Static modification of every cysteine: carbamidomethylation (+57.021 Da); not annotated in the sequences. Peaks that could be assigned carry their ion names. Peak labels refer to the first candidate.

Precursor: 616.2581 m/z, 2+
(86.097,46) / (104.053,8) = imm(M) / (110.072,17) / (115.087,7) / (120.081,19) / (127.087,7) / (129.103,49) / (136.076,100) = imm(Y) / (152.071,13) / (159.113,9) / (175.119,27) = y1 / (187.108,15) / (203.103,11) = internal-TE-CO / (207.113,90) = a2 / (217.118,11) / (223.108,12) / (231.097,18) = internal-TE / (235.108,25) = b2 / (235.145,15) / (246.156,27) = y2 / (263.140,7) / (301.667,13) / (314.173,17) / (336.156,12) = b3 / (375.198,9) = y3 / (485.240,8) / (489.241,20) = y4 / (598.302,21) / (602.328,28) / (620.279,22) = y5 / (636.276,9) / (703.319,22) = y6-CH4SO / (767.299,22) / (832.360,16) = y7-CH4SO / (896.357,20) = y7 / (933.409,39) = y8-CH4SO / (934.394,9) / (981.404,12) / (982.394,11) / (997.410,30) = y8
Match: AYTEM[Oxidation]MNEAR, 60%; else AYTEMM[Oxidation]NEAR, 40%
Protein's organism: Anaerostipes caccae
Precursor neutral mass: 1230.502 Da

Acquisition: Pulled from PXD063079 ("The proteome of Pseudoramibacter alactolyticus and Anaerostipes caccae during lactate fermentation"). Organisms in this study: Anaerostipes caccae and Pseudoramibacter alactolyticus. Conditions of this sample: material: cells; time: mid-exponential phase. The peptides come from proteins digested with trypsin. The peptide ions were fragmented by HCD; the mass spectrometer was Q Exactive.